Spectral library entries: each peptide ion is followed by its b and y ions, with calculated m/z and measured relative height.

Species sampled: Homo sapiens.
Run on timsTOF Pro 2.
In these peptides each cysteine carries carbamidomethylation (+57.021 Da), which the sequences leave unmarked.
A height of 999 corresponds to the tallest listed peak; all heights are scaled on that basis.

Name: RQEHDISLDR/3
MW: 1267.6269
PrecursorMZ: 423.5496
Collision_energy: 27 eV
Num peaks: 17
333.651 191 b5^2+
403.230 227 y3
414.210 514 b3
428.220 320 y7^2+
433.709 332 b7^2+
490.251 695 b8^2+
490.262 999 y4
492.741 160 y8^2+
547.765 282 b9^2+
551.268 208 b4
603.346 386 y5
666.295 509 b5
718.373 188 y6
779.379 71 b6
855.432 221 y7
866.411 106 b7
1112.533 227 y9

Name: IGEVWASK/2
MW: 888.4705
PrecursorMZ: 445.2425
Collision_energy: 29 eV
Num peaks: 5
305.182 831 y3
491.261 999 y4
590.330 892 y5
719.372 739 y6
776.394 412 y7

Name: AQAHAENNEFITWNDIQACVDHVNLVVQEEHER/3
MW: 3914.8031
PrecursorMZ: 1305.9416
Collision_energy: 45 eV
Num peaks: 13
408.199 493 b4
479.236 82 b5
608.279 459 b6
722.322 999 b7
744.881 671 y12^2+
827.364 643 y6
836.365 472 b8
926.433 397 y7
1027.472 725 b18^2+
1088.034 841 y18^2+
1225.560 315 b11
1488.755 404 y12
1540.730 75 y25^2+

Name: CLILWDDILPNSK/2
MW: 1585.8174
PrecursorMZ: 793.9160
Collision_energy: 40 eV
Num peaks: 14
274.122 572 b2
387.206 622 b3
445.241 514 y4
500.290 442 b4
558.325 767 y5
671.409 594 y6
786.436 420 y7
801.396 999 b6
901.463 934 y8
916.423 362 b7
1087.542 348 y9
1142.591 297 b9
1200.626 391 y10
1313.710 297 y11

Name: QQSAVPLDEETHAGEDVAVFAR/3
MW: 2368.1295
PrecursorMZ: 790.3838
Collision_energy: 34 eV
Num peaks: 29
246.156 133 y2
257.124 297 b2
344.156 136 b3
393.224 144 y3
415.194 138 b4
514.262 78 b5
563.330 74 y5
586.296 211 y11^2+
636.820 201 y12^2+
662.398 77 y6
668.312 160 b12^2+
701.341 118 y13^2+
703.831 198 b13^2+
724.399 133 b7
732.342 187 b14^2+
765.863 169 y14^2+
777.425 86 y7
823.376 144 y15^2+
879.918 140 y16^2+
928.445 999 y17^2+
963.489 138 y9
977.979 252 y18^2+
1013.497 115 y19^2+
1034.526 136 y10
1057.013 243 y20^2+
1121.043 65 y21^2+
1171.585 88 y11
1198.559 63 b11
1401.676 107 y13

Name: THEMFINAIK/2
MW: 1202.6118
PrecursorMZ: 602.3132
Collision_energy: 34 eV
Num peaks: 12
368.156 655 b3
445.277 137 y4
499.197 207 b4
558.361 820 y5
646.265 269 b5
705.429 400 y6
759.349 999 b6
836.470 659 y7
873.392 462 b7
944.429 226 b8
965.512 778 y8
1102.571 231 y9

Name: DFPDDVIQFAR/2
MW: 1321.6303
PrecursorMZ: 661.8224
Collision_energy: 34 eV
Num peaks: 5
634.367 694 y5
733.436 754 y6
848.462 483 y7
963.489 821 y8
1060.542 999 y9

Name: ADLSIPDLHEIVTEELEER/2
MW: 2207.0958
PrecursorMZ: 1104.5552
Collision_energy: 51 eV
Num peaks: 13
300.155 999 b3
304.162 382 y2
387.187 423 b4
433.204 558 y3
500.271 594 b5
597.324 588 b6
675.331 476 y5
712.351 494 b7
825.435 564 b8
905.421 405 y7
1004.490 441 y8
1117.573 594 y9
1383.675 599 y11

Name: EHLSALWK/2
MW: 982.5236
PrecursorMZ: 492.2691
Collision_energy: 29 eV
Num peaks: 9
267.109 291 b2
380.193 999 b3
446.276 249 y3
517.313 256 y4
538.262 288 b5
604.345 149 y5
651.346 268 b6
717.429 430 y6
837.425 403 b7

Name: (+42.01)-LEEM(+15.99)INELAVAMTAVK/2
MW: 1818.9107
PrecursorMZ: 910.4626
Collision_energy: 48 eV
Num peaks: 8
418.266 467 y4
549.307 343 y5
620.344 999 y6
719.412 656 y7
790.449 334 y8
903.533 167 y9
1032.576 347 y10
1146.619 236 y11

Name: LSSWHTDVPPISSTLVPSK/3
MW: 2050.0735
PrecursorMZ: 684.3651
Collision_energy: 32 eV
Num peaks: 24
331.198 299 y3
414.188 629 b7^2+
430.266 314 y4
463.722 558 b8^2+
512.248 558 b9^2+
514.803 195 y10^2+
543.350 284 y5
560.775 988 b10^2+
563.329 999 y11^2+
611.294 116 b5
617.317 210 b11^2+
644.398 292 y6
660.833 539 b12^2+
712.341 419 b6
731.430 374 y7
754.873 378 b14^2+
811.415 187 b15^2+
818.462 228 y8
827.368 168 b7
926.437 883 b8
931.546 318 y9
1023.489 445 b9
1028.599 699 y10
1125.651 168 y11

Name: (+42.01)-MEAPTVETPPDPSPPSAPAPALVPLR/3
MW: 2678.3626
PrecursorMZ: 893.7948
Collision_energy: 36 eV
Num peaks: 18
303.101 277 b2
374.138 148 b3
385.256 252 y3
467.298 340 y9^2+
484.324 142 y4
502.816 454 y10^2+
572.238 318 b5
643.385 999 y13^2+
671.307 391 b6
735.427 470 y15^2+
765.498 233 y7
800.349 202 b7
889.994 977 y18^2+
901.397 173 b8
933.588 227 y9
940.517 69 y19^2+
1005.039 271 y20^2+
1188.710 199 y12

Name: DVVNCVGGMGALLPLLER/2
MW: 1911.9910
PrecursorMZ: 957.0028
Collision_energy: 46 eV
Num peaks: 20
304.162 999 y2
314.171 285 b3
417.246 714 y3
428.214 697 b4
588.245 722 b5
627.382 756 y5
687.313 529 b6
740.466 495 y6
801.356 856 b8
853.551 865 y7
924.588 923 y8
932.396 529 b9
981.609 479 y9
1060.455 369 b11
1112.650 319 y10
1169.671 562 y11
1173.539 453 b12
1226.693 814 y12
1286.623 789 b13
1325.761 445 y13